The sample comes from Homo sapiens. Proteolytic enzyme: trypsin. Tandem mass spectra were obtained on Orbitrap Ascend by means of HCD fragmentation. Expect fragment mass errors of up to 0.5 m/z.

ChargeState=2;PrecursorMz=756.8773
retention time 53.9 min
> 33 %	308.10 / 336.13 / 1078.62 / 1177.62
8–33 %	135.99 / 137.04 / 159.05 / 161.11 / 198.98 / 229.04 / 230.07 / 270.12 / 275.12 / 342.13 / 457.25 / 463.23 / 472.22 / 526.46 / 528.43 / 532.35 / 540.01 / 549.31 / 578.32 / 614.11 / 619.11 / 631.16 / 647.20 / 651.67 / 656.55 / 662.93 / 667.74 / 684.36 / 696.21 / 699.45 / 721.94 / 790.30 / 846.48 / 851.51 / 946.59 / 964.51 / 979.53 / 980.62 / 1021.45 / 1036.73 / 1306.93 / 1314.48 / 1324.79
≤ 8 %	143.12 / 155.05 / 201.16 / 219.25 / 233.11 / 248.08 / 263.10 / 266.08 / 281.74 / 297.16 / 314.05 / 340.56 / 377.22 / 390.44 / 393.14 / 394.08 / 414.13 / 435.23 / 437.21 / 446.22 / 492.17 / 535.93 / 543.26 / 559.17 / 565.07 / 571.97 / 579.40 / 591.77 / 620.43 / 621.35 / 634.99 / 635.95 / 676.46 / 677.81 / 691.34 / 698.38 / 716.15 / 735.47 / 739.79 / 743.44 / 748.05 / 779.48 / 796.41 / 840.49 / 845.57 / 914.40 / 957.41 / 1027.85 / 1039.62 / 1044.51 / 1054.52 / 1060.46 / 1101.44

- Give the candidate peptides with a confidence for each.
  (+57.02)-MFVGGLSWDTSKK
Confidence: fairly high, 85%

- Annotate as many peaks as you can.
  {"imm. W": 159.05, "a1": 161.11, "y2": 275.12, "a2": 308.10, "b2": 336.13, "b3": 435.23, "y4-NH3": 446.22, "y4": 463.23, "b4": 492.17, "y10²⁺": 540.01, "b5": 549.31, "y5": 578.32, "y5 isotope": 579.40, "y12²⁺": 662.93, "prec-H2O²⁺": 748.05, "y7": 851.51, "y8-H2O": 946.59, "y8": 964.51, "y9": 1021.45, "y10-H2O": 1060.46, "y10": 1078.62, "y11": 1177.62, "y12": 1324.79}

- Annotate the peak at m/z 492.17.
  It is b4 at m/z 492.17: the first 4 residues (MFVG), charge 1+.

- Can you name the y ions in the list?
  y2, y4, y5, y7, y8, y9, y10, y11 and y12.

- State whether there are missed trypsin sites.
  1, C-terminal to K12.

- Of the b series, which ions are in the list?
  b2, b3, b4 and b5.